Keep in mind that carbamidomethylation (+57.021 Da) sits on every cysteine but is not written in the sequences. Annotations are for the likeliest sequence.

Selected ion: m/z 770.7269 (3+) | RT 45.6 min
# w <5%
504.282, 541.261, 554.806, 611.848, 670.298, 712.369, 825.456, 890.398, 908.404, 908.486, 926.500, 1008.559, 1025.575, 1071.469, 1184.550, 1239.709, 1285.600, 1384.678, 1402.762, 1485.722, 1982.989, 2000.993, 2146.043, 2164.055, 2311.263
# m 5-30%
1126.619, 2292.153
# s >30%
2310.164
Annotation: 2310.164 is precursor; 1126.619 is b11; 926.500 is b9; 908.404 is y8; 1071.469 is y9; 1285.600 is y11; 2000.993 is b19; 554.806 is b11-H2O 2+; 712.369 is b7; 1184.550 is y10; 825.456 is b8; 908.486 is b9-H2O; 1025.575 is b10; 1384.678 is y12; 2164.055 is b20; 1402.762 is b13; 890.398 is y8-H2O; 1239.709 is b12; 1982.989 is b19-H2O; 611.848 is b12-NH3 2+; 1485.722 is y13; 504.282 is b10-H2O 2+; 2146.043 is b20-H2O; 541.261 is y5; 670.298 is y6
Best candidate: RPAVSNSLTVTLYHTESGSYK
Certainty: confident, 99%
Elemental formula: C101H160N28O34
Calculated monoisotopic mass: 2309.1652 Da
Intensity explained: 91%
Bonds covered: 11 of 20
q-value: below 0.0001
Protein match: Uncharacterized LOC116054692 (LOC116054692, A0A8C9Y2M6)
Residues: 180-200
Residues whose order the peaks leave open: R1-S7, H14-T15, S17-S19

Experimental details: Proteins were subjected to digestion with trypsin. Spectra from timsTOF Pro.